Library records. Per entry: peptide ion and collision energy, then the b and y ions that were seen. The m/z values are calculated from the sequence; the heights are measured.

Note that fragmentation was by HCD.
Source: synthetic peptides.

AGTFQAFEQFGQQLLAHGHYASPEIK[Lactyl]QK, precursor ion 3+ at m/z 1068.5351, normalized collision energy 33
{1650.860, 10} <y14>; {1537.776, 33} <y13>; {1466.739, 38} <y12>; {1350.182, 43} <y23²⁺>;
{1329.680, 56} <y11>; {1314.664, 55} <y22²⁺>; {1308.617, 11} <b24²⁺>; {1272.658, 22} <y10>;
{1241.130, 29} <y21²⁺>; {1176.608, 25} <y20²⁺>; {1135.599, 34} <y9>; {1112.579, 48} <y19²⁺>;
{1039.045, 48} <y18²⁺>; {972.536, 29} <y8>; {901.499, 38} <y7>; {882.476, 8} <y15²⁺>;
{852.389, 10} <b8>; {825.934, 16} <y14²⁺>; {814.467, 75} <y6>; {769.392, 12} <y13²⁺>;
{733.873, 14} <y12²⁺>; {636.833, 9} <y10²⁺>; {588.372, 42} <y4>; {576.278, 22} <b6>;
{505.241, 23} <b5>; {475.287, 100} <y3>; {377.182, 28} <b4>; {275.171, 23} <y2>;
{230.114, 51} <b3>; {147.113, 15} <y1>

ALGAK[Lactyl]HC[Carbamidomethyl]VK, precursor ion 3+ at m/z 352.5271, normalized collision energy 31
{871.445, 10} <y7>; {810.393, 1} <b7>; {650.362, 1} <b6>; {436.226, 46} <y7²⁺>;
{407.716, 1} <y6²⁺>; {372.197, 12} <y5²⁺>; {257.155, 1} <b5²⁺>; {246.181, 24} <y2>;
{242.150, 5} <b3>; {185.128, 53} <b2>; {147.113, 100} <y1>

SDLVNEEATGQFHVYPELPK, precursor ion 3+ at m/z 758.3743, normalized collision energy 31
{1486.769, 7} <y13>; {1314.684, 1} <y11>; {1257.663, 3} <y10>; {1129.604, 3} <y9>;
{1015.479, 6} <b18²⁺>; {982.536, 14} <y8>; {979.486, 7} <y17²⁺>; {959.432, 2} <b9>;
{929.952, 18} <y16²⁺>; {872.931, 12} <y15²⁺>; {845.477, 8} <y7>; {808.409, 14} <y14²⁺>;
{746.408, 17} <y6>; {743.888, 15} <y13²⁺>; {708.370, 14} <y12²⁺>; {658.304, 7} <b6>;
{657.846, 4} <y11²⁺>; {583.345, 43} <y5>; {565.306, 3} <y9²⁺>; {529.262, 7} <b5>;
{491.771, 6} <y8²⁺>; {415.219, 20} <b4>; {357.250, 15} <y3>; {316.150, 99} <b3>;
{244.166, 100} <y2>; {203.066, 23} <b2>; {147.113, 25} <y1>

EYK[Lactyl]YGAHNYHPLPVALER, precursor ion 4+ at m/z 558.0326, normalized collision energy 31
{1308.706, 1} <y11>; {1198.516, 1} <b9>; {1035.453, 1} <b8>; {1031.600, 1} <y9>;
{894.541, 7} <y8>; {871.420, 1} <b14²⁺>; {868.947, 1} <y15²⁺>; {797.488, 2} <y7>;
{787.415, 5} <y14²⁺>; {784.351, 1} <b6>; {773.360, 1} <b12²⁺>; {758.905, 1} <y13²⁺>;
{723.386, 2} <y12²⁺>; {713.314, 1} <b5>; {684.404, 100} <y6>; {668.291, 4} <b10²⁺>;
{656.293, 1} <b4>; {654.857, 1} <y11²⁺>; {646.339, 5} <y16³⁺>; {599.762, 1} <b9²⁺>;
{587.351, 12} <y5>; {579.634, 6} <y15³⁺>; {525.279, 4} <y14³⁺>; {516.303, 1} <y9²⁺>;
{493.229, 3} <b3>; {488.283, 37} <y4>; {447.774, 1} <y8²⁺>; {417.246, 8} <y3>;
{400.177, 1} <b9³⁺>; {342.706, 36} <y6²⁺>; {304.162, 4} <y2>; {293.113, 2} <b2>;
{244.645, 1} <y4²⁺>; {175.119, 15} <y1>

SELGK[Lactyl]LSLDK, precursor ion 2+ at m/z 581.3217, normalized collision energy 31
{1074.604, 1} <y9>; {945.562, 56} <y8>; {832.477, 78} <y7>; {787.420, 1} <b7>;
{775.456, 11} <y6>; {700.388, 1} <b6>; {587.304, 2} <b5>; {575.340, 28} <y5>;
{473.284, 13} <y8²⁺>; {462.256, 34} <y4>; {416.742, 3} <y7²⁺>; {394.213, 1} <b7²⁺>;
{388.232, 4} <y6²⁺>; {387.187, 2} <b4>; {375.224, 9} <y3>; {330.166, 8} <b3>;
{262.140, 16} <y2>; {217.082, 100} <b2>; {147.113, 13} <y1>

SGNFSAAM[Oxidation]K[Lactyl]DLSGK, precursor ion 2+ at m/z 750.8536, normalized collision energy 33
{1242.604, 26} <y11>; {1095.535, 97} <y10>; {1008.503, 72} <y9>; {937.466, 59} <y8>;
{866.429, 32} <y7>; {719.393, 39} <y6>; {519.277, 43} <y5>; {493.204, 13} <b5>;
{469.237, 11} <y8²⁺>; {406.172, 15} <b4>; {404.250, 37} <y4>; {291.166, 53} <y3>;
{259.104, 100} <b3>; {204.134, 37} <y2>; {147.113, 33} <y1>; {145.061, 23} <b2>

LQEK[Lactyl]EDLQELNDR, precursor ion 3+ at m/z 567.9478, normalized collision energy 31
{1131.528, 2} <y9>; {1056.521, 1} <b8>; {1002.485, 3} <y8>; {928.462, 9} <b7>;
{887.458, 4} <y7>; {815.378, 61} <b6>; {774.374, 36} <y6>; {706.849, 1} <b11²⁺>;
{700.351, 18} <b5>; {649.827, 1} <b10²⁺>; {646.315, 100} <y5>; {593.285, 4} <b9²⁺>;
{571.309, 19} <b4>; {517.273, 72} <y4>; {464.735, 3} <b7²⁺>; {408.193, 8} <b6²⁺>;
{404.189, 41} <y3>; {387.691, 3} <y6²⁺>; {371.193, 15} <b3>; {350.679, 5} <b5²⁺>;
{290.146, 15} <y2>; {242.150, 26} <b2>; {175.119, 61} <y1>

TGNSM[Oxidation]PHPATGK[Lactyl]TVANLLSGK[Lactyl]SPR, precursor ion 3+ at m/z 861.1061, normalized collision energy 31
{1652.770, 1} <b16>; {1538.727, 5} <b15>; {1368.621, 7} <b13>; {1314.738, 9} <y12>;
{1267.574, 5} <b12>; {1213.690, 1} <y11>; {1155.099, 4} <y21²⁺>; {1114.621, 35} <y10>;
{1043.584, 25} <y9>; {1010.436, 3} <b10>; {929.541, 23} <y8>; {921.010, 4} <y17²⁺>;
{909.388, 2} <b9>; {883.431, 15} <b17²⁺>; {826.888, 11} <b16²⁺>; {816.457, 100} <y7>;
{769.867, 3} <b15²⁺>; {741.298, 10} <b7>; {734.348, 8} <b14²⁺>; {703.373, 97} <y6>;
{684.814, 8} <b13²⁺>; {634.290, 13} <b12²⁺>; {616.341, 41} <y5>; {559.320, 5} <y4>;
{534.232, 4} <b11²⁺>; {507.187, 5} <b5>; {465.274, 5} <y8²⁺>; {455.198, 3} <b9²⁺>;
{360.151, 4} <b4>; {359.204, 19} <y3>; {308.674, 1} <y5²⁺>; {273.119, 5} <b3>;
{272.172, 27} <y2>; {175.119, 17} <y1>; {159.076, 15} <b2>

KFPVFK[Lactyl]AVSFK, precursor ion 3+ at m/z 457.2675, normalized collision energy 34
{898.503, 11} <y7>; {751.435, 24} <y6>; {619.360, 12} <b5>; {551.319, 100} <y5>;
{480.282, 50} <y4>; {472.292, 22} <b4>; {381.213, 94} <y3>; {294.181, 43} <y2>;
{276.171, 19} <b2>; {147.113, 54} <y1>

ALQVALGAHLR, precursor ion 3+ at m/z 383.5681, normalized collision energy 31
{861.494, 1} <b9>; {836.510, 4} <y8>; {737.442, 70} <y7>; {666.405, 47} <y6>;
{553.320, 100} <y5>; {539.330, 1} <y10²⁺>; {496.299, 9} <y4>; {483.293, 5} <b5>;
{482.788, 7} <y9²⁺>; {431.251, 1} <b9²⁺>; {425.262, 26} <y3>; {418.759, 16} <y8²⁺>;
{412.255, 3} <b4>; {369.224, 45} <y7²⁺>; {333.706, 39} <y6²⁺>; {313.187, 14} <b3>;
{288.203, 13} <y2>; {277.164, 34} <y5²⁺>; {248.653, 5} <y4²⁺>; {213.135, 11} <y3²⁺>;
{185.128, 35} <b2>; {175.119, 61} <y1>